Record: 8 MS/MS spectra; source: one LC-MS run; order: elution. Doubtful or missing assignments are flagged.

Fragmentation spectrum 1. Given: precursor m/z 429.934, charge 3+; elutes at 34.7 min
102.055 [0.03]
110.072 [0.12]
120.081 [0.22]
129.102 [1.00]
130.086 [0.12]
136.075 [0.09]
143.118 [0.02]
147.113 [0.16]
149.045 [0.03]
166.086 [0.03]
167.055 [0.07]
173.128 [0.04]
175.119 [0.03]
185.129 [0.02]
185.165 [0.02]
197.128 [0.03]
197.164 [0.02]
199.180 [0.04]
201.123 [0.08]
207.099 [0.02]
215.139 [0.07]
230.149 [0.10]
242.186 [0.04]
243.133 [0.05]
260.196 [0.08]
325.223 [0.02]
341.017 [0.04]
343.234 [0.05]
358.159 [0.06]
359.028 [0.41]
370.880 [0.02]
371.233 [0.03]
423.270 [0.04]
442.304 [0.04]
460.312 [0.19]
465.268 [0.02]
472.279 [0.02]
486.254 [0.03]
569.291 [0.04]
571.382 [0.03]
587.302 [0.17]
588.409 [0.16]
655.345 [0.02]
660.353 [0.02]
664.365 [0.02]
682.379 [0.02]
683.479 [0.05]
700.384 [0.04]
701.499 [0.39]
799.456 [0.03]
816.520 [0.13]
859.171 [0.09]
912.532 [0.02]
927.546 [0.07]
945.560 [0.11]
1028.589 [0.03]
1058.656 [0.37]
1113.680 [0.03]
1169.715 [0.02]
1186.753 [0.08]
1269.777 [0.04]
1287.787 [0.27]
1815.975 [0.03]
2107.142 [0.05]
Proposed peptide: KTIEDLKSKIL, probability 45%; KTIEDLKSKII, probability 45%; KTIEDLKSIKL, probability 5%
Measured neutral mass: 1286.780 Da
Marked peaks, taking the likeliest candidate: 460.31 (y(4)); 588.41 (y(5)); 701.50 (y(6)); 816.52 (y(7)); 945.56 (y(8)); 1058.66 (y(9)); 230.15 (b(2)); 343.23 (b(3)); 472.28 (b(4)); 587.30 (b(5)); 700.38 (b(6)); 442.30 (y(4)-H2O); 571.38 (y(5)-NH3); 683.48 (y(6)-H2O); 927.55 (y(8)-H2O); 325.22 (b(3)-H2O); 569.29 (b(5)-H2O); 682.38 (b(6)-H2O); 1287.79 (precursor); 358.16 (internal IED); 486.25 (internal EDLK); 102.06 (imm E)

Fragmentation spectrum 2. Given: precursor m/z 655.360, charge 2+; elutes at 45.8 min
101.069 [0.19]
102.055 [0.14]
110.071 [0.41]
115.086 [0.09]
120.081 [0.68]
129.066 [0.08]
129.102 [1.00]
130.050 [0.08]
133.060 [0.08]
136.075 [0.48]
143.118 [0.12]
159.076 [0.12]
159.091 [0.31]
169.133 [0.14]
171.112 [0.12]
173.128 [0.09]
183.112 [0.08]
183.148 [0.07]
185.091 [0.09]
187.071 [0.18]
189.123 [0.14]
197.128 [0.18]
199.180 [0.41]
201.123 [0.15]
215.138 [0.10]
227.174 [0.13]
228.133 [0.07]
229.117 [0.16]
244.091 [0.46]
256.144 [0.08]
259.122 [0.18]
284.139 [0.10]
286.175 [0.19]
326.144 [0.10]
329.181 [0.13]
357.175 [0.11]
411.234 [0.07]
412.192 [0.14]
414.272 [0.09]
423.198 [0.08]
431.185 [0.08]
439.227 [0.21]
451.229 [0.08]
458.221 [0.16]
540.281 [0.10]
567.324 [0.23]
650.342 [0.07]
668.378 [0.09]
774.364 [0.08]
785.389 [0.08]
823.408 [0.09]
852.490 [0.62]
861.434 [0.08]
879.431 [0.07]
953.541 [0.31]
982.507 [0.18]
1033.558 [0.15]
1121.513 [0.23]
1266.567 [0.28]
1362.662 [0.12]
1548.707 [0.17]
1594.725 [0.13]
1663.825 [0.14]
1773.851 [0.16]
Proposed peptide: DAGLTPNNLKPVA, probability 99%
Formula: C57H96N16O19; Measured neutral mass: 1308.705 Da; Residues whose order the peaks leave open: D1-A2, P6-L9, V12-A13
Marked peaks: 189.12 (y(2)); 286.18 (y(3)); 414.27 (y(4)); 852.49 (y(8)); 953.54 (y(9)); 187.07 (b(2)); 244.09 (b(3)); 357.18 (b(4)); 458.22 (b(5)); 171.11 (y(2)-H2O); 879.43 (b(9)-NH3); 159.08 (a(2)); 329.18 (a(4)); 326.14 (internal PNN); 439.23 (internal PNNL); 567.32 (internal PNNLK)

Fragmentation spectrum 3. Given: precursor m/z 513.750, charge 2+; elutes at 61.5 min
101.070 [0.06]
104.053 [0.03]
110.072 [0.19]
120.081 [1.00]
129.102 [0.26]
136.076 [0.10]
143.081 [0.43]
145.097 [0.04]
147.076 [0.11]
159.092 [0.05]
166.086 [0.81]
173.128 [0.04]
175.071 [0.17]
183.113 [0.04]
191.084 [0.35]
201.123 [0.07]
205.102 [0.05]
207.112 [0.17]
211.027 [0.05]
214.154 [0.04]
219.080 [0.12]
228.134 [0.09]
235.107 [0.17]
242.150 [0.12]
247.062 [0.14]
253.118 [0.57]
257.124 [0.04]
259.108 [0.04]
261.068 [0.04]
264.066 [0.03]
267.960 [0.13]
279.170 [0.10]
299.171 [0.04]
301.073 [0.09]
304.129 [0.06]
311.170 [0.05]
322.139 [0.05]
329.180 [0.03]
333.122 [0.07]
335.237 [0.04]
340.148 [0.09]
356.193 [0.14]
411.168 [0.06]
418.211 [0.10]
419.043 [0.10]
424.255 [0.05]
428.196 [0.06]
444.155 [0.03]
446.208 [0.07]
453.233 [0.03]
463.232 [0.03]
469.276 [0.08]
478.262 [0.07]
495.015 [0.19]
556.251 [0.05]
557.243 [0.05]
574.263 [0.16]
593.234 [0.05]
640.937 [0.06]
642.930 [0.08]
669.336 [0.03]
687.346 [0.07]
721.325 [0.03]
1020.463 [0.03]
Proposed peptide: SMGGLQISSF, probability 99%
Formula: C44H71N11O15S; Measured neutral mass: 1025.485 Da; Residues whose order the peaks leave open: S1-M2
Marked peaks: 166.09 (y(1)); 253.12 (y(2)); 340.15 (y(3)); 453.23 (y(4)); 219.08 (b(2)); 333.12 (b(4)); 446.21 (b(5)); 574.26 (b(6)); 687.35 (b(7)); 235.11 (y(2)-H2O); 322.14 (y(3)-H2O); 428.20 (b(5)-H2O); 556.25 (b(6)-H2O); 557.24 (b(6)-NH3); 669.34 (b(7)-H2O); 191.08 (a(2)); 418.21 (a(5)); 147.08 (internal SS-CO); 173.13 (internal IS-CO); 175.07 (internal SS); 183.11 (internal IS-H2O); 201.12 (internal IS); 214.15 (internal LQ-CO); 228.13 (internal GGL); 242.15 (internal LQ); 299.17 (internal GLQ); 311.17 (internal QIS-H2O); 329.18 (internal QIS); 356.19 (internal GGLQ); 101.07 (imm Q); 104.05 (imm M); 120.08 (imm F)

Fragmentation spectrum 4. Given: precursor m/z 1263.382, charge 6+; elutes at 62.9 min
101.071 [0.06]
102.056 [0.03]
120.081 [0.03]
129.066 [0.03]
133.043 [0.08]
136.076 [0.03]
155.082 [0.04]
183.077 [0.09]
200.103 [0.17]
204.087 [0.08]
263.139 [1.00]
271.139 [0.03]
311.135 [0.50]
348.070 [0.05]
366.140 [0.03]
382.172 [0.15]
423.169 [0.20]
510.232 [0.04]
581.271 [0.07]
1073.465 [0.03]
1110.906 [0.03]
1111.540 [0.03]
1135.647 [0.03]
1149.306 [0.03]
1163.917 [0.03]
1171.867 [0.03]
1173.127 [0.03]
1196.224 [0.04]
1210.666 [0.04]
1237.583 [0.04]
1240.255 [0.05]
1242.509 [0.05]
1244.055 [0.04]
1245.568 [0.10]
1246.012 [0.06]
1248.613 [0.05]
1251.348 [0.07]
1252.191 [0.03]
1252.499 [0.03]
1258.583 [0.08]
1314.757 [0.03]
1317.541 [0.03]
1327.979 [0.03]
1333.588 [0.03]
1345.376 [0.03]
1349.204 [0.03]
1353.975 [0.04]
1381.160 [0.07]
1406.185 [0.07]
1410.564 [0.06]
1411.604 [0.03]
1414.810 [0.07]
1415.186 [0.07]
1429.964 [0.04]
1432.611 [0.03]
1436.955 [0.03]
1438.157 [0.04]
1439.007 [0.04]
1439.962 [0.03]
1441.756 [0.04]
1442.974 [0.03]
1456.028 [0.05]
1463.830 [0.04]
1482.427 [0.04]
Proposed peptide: no reliable match
Measured neutral mass: 7574.248 Da

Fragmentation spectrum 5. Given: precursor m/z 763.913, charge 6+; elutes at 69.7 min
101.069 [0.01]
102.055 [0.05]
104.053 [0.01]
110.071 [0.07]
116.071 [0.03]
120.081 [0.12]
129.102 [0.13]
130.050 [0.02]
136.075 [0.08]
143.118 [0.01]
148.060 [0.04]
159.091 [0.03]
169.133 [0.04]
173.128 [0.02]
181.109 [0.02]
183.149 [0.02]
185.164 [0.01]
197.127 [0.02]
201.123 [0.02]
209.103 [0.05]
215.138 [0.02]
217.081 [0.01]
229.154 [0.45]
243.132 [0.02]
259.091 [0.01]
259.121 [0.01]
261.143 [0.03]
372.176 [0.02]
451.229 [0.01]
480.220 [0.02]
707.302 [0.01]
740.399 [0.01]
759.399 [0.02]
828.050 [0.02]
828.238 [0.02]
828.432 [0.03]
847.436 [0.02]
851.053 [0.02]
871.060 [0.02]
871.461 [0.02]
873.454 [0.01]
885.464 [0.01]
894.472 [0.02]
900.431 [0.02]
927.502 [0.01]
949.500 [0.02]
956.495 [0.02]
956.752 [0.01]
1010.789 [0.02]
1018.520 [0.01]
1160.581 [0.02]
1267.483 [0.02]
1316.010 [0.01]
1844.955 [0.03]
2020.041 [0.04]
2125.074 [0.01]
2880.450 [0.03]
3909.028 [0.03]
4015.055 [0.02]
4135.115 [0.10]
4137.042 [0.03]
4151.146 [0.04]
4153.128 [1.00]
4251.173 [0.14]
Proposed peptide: no reliable match
Measured neutral mass: 4577.434 Da

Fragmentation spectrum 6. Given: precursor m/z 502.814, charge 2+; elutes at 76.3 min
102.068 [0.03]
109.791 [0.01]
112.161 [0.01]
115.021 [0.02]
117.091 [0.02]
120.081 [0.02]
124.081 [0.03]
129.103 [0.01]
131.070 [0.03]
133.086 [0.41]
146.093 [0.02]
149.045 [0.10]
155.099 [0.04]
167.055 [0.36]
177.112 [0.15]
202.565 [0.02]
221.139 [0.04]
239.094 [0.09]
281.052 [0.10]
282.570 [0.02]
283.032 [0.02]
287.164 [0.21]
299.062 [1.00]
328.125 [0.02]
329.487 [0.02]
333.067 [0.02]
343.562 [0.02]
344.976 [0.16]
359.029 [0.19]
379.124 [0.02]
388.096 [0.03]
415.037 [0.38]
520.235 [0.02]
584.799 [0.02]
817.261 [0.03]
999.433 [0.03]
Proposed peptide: none found
Measured neutral mass: 1003.613 Da

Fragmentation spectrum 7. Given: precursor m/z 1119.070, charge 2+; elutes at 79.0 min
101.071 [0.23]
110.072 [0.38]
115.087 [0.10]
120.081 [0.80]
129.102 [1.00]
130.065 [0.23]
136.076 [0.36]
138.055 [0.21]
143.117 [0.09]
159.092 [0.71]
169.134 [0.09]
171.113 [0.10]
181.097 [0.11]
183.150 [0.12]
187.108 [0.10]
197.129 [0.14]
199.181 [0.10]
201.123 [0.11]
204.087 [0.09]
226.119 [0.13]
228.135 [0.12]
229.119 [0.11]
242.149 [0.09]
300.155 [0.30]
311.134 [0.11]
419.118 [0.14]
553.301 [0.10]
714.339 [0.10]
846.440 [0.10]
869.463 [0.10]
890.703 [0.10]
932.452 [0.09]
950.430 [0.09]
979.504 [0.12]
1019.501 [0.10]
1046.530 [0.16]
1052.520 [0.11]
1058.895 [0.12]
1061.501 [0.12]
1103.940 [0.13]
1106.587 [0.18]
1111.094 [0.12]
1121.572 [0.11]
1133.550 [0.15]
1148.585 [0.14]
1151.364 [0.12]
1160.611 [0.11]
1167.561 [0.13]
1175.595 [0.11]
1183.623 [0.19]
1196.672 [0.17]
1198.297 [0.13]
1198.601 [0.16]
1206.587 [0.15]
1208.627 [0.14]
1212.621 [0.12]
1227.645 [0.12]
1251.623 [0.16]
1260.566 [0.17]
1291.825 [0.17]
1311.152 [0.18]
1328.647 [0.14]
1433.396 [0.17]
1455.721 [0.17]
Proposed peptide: not identified
Measured neutral mass: 2236.125 Da

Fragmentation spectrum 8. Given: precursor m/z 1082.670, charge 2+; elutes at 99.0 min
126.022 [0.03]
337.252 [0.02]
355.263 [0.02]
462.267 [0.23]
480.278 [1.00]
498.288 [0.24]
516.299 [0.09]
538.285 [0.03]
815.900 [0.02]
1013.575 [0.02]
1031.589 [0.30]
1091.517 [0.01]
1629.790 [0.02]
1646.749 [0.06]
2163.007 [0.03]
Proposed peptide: no peptide assigned
Measured neutral mass: 2163.325 Da

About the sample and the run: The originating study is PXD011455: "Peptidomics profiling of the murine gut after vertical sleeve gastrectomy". The sample was sourced from Mus musculus. The study asks whether raised plasma GLP-1 and PYY after bariatric surgery come from changes in gut hormone production. Peptides were profiled in stomach, intestinal regions and pancreas of mice after vertical sleeve gastrectomy or sham surgery. Digestion enzyme: none used. The data come from Q Exactive.